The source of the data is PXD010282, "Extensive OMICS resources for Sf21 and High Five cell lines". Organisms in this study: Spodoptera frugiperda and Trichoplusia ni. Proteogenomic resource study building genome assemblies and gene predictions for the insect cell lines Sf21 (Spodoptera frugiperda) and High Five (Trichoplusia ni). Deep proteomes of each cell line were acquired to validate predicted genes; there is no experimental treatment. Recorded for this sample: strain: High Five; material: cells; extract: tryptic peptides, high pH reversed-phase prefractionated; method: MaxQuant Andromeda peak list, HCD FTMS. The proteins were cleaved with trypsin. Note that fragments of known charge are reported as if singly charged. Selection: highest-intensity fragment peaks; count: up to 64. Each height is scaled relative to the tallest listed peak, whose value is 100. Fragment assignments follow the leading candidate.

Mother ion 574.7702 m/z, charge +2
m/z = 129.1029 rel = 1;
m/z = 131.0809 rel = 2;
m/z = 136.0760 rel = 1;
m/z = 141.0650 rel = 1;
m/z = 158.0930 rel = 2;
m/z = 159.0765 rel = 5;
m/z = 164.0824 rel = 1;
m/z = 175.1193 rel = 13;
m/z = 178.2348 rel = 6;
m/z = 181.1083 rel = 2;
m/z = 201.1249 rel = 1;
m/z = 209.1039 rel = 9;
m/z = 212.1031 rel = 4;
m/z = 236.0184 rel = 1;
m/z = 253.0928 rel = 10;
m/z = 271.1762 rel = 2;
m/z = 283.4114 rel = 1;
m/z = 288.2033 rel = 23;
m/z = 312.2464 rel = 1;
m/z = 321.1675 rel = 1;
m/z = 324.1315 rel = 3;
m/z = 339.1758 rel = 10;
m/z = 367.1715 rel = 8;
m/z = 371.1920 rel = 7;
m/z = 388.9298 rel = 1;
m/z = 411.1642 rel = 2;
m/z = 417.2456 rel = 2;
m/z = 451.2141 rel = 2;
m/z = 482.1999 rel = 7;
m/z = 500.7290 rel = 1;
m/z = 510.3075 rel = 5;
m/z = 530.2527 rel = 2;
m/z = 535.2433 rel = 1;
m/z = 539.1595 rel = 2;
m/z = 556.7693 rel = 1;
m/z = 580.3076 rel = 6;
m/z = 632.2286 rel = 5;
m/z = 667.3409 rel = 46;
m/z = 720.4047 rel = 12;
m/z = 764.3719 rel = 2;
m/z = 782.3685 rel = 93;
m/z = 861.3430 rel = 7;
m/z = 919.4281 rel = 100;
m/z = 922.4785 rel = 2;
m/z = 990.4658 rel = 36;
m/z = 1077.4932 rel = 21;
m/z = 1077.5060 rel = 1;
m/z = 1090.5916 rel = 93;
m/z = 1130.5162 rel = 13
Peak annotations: 919.4281 -> y7, 782.3685 -> y6, 667.3409 -> y5, 990.4658 -> y8, 288.2033 -> y2, 1077.4932 -> y9, 175.1193 -> y1, 253.0928 -> int HD, 339.1758 -> a4, 209.1039 -> int AH, 367.1715 -> b4, 482.1999 -> b5, 861.3430 -> b8, 580.3076 -> y4, 159.0765 -> b2, 212.1031 -> b3-H2O, 324.1315 -> int AHD, 181.1083 -> int AH-CO, 158.0930 -> y1-NH3, 271.1762 -> y2-NH3, 411.1642 -> int SAHD, 131.0809 -> a2, 451.2141 -> y7-H2O++, 417.2456 -> y3, 136.0760 -> imm. Y, 141.0650 -> b2-H2O
Best match: ASAHDSYELR, probability 0.99
Modifications: none; Monoisotopic mass: 1147.5258 Da; Intensity explained: 72%; Observed mass: 1147.526 Da; Termini: one end was not made by the enzyme; Order not shown by the fragments: none